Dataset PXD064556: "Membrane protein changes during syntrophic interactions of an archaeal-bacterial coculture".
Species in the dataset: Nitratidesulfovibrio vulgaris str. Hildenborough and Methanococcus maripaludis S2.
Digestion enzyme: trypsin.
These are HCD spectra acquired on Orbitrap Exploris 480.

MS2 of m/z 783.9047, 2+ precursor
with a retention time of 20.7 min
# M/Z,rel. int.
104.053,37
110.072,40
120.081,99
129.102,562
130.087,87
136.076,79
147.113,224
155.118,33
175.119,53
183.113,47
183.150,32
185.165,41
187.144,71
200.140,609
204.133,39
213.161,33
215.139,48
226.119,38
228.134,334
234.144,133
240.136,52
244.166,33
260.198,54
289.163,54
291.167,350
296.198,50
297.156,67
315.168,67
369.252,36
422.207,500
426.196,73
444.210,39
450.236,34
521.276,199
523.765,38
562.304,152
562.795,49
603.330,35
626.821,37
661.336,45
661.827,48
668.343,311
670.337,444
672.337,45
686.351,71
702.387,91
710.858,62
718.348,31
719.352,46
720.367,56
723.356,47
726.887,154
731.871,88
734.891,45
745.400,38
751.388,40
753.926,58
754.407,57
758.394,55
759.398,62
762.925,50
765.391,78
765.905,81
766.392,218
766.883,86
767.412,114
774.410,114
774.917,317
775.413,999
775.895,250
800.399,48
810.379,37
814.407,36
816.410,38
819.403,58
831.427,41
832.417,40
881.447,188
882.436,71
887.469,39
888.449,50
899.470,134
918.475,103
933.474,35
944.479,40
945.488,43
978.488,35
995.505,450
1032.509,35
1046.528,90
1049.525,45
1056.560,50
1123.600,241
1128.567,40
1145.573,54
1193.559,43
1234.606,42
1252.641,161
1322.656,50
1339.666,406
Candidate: NLSEKNNVFVMGSK
Probability correct: 99%
Monoisotopic mass: 1565.7872 Da; Error: +4.9 ppm; Intensity explained: 60%; Backbone bonds with an ion: 13 of 13; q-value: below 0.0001; From protein: Coenzyme A biosynthesis bifunctional protein CoaBC (coaBC, Q6LWU8); Residues the ladder does not order: none
Assigned peaks:
- imm. M, 104.053
- imm. F, 120.081
- y1-H2O, 129.102
- y1-NH3, 130.087
- y1, 147.113
- a2, 200.140
- b2, 228.134
- y2, 234.144
- y3, 291.167
- b3-H2O, 297.156
- b3, 315.168
- y4, 422.207
- b4-H2O, 426.196
- b4, 444.210
- b8(2+), 450.236
- y5, 521.276
- b9(2+), 523.765
- y10(2+), 562.304
- y11(2+), 626.821
- y12-H2O(2+), 661.336
- y12-NH3(2+), 661.827
- y6, 668.343
- y12(2+), 670.337
- b6, 686.351
- b13(2+), 710.858
- y13(2+), 726.887
- y7, 767.412
- b7, 800.399
- y8, 881.447
- b8-NH3, 882.436
- b8, 899.470
- y9-NH3, 978.488
- y9, 995.505
- b9, 1046.528
- y10, 1123.600
- b10-NH3, 1128.567
- b10, 1145.573
- y11-H2O, 1234.606
- y11, 1252.641
- y12-NH3, 1322.656
- y12, 1339.666